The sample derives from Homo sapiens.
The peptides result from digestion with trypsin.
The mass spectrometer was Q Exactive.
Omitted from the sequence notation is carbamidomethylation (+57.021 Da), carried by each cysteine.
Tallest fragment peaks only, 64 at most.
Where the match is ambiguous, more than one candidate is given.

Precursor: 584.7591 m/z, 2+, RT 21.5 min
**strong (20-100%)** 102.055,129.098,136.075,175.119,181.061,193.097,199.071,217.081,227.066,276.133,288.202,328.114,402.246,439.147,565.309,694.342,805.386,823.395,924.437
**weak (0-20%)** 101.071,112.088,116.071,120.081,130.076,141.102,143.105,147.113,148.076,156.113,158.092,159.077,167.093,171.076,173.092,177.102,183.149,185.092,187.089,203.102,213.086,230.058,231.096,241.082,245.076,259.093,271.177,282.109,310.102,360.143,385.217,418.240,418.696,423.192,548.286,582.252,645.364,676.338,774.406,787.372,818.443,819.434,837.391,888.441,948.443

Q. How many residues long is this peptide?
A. 9 amino acid residues.

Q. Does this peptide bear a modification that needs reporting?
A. None to report.

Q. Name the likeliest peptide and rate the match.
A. EDTEEYNLR, 99%

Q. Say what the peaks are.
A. 102.055 a1 | 112.088 Imm-R-NH3 | 136.075 Imm-Y | 158.092 y1-NH3 | 175.119 y1 | 203.102 internal TE-CO | 213.086 internal TE-H2O | 217.081 a2 | 227.066 b2-H2O | 231.096 internal TE | 241.082 internal EE-H2O | 245.076 b2 | 259.093 internal EE | 271.177 y2-NH3 | 288.202 y2 | 328.114 b3-H2O | 360.143 internal TEE | 385.217 y3-NH3 | 402.246 y3 | 548.286 y4-NH3 | 565.309 y4 | 676.338 y5-H2O | 805.386 y6-H2O | 823.395 y6 | 924.437 y7

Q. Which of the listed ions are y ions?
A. y1, y2, y3, y4, y6 and y7.

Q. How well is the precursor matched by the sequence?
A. theoretical_mz=584.7595; error=-0.6 ppm.

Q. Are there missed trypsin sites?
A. None.

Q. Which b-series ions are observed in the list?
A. b2.